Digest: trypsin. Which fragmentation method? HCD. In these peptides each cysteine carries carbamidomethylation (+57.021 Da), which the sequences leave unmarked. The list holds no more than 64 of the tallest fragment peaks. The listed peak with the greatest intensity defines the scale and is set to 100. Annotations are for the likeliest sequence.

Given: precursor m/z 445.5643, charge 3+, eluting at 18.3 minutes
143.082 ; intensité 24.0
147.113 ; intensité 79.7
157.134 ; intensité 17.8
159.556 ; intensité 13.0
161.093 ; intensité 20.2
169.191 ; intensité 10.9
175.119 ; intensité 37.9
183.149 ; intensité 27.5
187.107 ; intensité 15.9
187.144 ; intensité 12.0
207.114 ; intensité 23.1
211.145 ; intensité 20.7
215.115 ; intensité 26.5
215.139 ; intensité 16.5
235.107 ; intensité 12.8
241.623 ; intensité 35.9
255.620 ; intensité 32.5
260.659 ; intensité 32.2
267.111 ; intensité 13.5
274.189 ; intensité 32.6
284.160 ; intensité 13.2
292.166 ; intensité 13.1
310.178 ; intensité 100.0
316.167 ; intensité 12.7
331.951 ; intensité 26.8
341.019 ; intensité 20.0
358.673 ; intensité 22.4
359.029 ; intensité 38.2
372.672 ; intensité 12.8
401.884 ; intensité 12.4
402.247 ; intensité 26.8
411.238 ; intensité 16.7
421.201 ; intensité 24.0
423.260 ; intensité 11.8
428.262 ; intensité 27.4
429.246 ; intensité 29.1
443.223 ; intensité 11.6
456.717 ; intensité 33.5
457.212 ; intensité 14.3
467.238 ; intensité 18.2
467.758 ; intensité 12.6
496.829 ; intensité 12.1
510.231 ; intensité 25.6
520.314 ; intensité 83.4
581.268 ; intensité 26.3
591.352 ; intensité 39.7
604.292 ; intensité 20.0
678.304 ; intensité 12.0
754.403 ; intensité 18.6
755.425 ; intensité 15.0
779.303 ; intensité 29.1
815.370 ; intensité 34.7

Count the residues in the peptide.
11 residues long.

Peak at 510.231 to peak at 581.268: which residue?
The match is alanine (A): gap 71.037, residue mass 71.037.

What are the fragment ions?
* 147.113 = y1
* 310.178 = y2
* 423.260 = y3
* 520.314 = y4
* 260.659 = y4 2+
* 591.352 = y5
* 510.231 = b4
* 255.620 = b4 2+
* 581.268 = b5
* 372.672 = b6 2+
* 815.370 = b7
* 456.717 = b8 2+
* 292.166 = y2-H2O
* 183.149 = internal PI-CO
* 207.114 = internal AY-CO
* 211.145 = internal PI
* 235.107 = internal AY
* 267.111 = internal EH

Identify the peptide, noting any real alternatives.
DKEHAYAPIYK
Estimated probability: 99%
Close rivals: -